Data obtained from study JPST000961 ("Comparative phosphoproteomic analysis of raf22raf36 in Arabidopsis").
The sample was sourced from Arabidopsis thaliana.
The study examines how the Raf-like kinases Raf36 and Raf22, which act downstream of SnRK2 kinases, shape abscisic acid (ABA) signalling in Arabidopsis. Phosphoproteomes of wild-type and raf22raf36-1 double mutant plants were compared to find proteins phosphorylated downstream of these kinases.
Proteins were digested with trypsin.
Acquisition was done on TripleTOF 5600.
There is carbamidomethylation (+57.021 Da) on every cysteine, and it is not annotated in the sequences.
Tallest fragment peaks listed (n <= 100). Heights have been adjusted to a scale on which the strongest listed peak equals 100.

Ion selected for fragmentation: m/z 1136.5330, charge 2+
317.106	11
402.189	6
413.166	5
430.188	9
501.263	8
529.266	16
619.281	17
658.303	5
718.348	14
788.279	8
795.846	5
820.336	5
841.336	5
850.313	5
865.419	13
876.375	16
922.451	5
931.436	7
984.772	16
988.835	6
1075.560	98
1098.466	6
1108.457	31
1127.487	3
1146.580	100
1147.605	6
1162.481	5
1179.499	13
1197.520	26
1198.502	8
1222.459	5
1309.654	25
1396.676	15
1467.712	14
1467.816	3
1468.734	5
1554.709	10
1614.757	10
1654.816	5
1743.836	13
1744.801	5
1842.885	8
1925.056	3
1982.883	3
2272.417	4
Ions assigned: 619.28 [y5], 718.35 [y6 +V], 865.42 [y7 +F], 1075.56 [y9 +PL], 1146.58 [y10 +A], 1309.65 [y11 +Y], 1396.68 [y12 +S], 1467.71 [y13 +A], 1614.76 [y14 +M[+15.9949]], 1842.89 [y16 +VE], 317.11 [b3 +NSD], 430.19 [b4 +I], 529.27 [b5 +V], 658.30 [b6 +E], 876.38 [b8 +M[+15.9949]A], 1197.52 [b11 +SYA], 1554.71 [b14 +PLF], 1982.88 [b18], 413.17 [b4-NH3], 1108.46 [b10-H2O], 1179.50 [b11-H2O], 501.26 [a5]
ID: NSDIVEM[+15.9949]ASYAPLFVNTNDR
Chance of being right: 99%
PTMs: oxidation on M7; Calculated mass: 2271.0478 Da; Mass error: +1.6 ppm; Intensity explained: 77%; Cleavages seen: 13 of 19; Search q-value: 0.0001